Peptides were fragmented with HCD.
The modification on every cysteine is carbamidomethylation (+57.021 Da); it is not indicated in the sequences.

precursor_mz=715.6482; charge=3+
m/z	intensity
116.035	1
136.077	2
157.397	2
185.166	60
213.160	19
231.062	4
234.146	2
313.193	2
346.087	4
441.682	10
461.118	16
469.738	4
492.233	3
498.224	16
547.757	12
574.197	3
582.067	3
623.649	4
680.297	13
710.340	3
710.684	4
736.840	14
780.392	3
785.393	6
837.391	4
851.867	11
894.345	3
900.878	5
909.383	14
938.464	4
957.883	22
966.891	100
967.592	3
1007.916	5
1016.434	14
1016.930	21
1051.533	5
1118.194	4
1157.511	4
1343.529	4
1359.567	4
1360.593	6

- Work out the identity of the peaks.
  y16++ at 966.89 | a2 at 185.17 | y16-H2O++ at 957.88 | y17++ 13C at 1016.93 | b2 at 213.16 | DDDD internal at 461.12 | y15++ at 909.38 | y17++ at 1016.43 | y12++ at 736.84 | y11++ at 680.30 | y14++ at 851.87 | y6 at 785.39 | y17-NH3++ at 1007.92 | y15-NH3++ at 900.88 | b12-NH3 at 1343.53 | y9 at 1157.51 | y11 at 1359.57 | DD internal at 231.06 | y4 at 492.23

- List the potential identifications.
  1. LVDDDDISDQEDHRSEEK (confidence 99%)

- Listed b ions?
  b2.

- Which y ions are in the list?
  y4, y6, y9, y11, y12, y14, y15, y16 and y17.

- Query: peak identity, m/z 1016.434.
  What appears at m/z 1016.434 is y17++, namely the last 17 residues (VDDDDISDQEDHRSEEK), charge 2+.

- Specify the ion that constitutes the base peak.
  For m/z 966.891, the assignment is y16++: the last 16 residues (DDDDISDQEDHRSEEK), charge 2+.